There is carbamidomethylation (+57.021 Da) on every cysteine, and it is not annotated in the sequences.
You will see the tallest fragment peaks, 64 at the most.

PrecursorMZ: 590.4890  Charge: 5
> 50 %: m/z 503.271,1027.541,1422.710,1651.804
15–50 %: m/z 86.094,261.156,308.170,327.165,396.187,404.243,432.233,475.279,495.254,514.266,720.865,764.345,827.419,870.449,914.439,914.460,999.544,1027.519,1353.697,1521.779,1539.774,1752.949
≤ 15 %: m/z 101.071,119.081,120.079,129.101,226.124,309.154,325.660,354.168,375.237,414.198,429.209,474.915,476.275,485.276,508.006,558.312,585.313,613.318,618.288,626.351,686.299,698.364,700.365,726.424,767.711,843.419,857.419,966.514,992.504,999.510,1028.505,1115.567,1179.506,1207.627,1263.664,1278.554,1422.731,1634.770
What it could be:
1. RGAFAM[+15.9949]GGMAAFIPSKDEEHNNQVLNK, probability 90%
Chemical formula: C126H198N38O40S2
Theoretical neutral mass: 2947.4069 Da
Explained intensity: 34%
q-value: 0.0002
Taxon: Escherichia coli
Order not fixed by the main ion series: R1-F4, A10-I13, P14-E19, H20-L25, N26-K27
Peak annotations:
imm(L/I) 86.094
imm(Q) 101.071
imm(F) 120.079
y1-H2O 129.101
y2 261.156
b6^2+ 325.660
b7^2+ 354.168
a4 404.243
b4 432.233
a5 475.279
b5 503.271
PSKDEE internal 686.299
b8 764.345
y8 966.514
y18^2+ 1027.519
y14-NH3 1634.770
y14 1651.804

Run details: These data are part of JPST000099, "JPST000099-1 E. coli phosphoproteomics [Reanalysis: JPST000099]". The analysed material came from Escherichia coli. Conditions of this sample: extract: phosphopeptide enrichment. Proteins were subjected to digestion with trypsin. MS/MS acquired on TripleTOF 5600.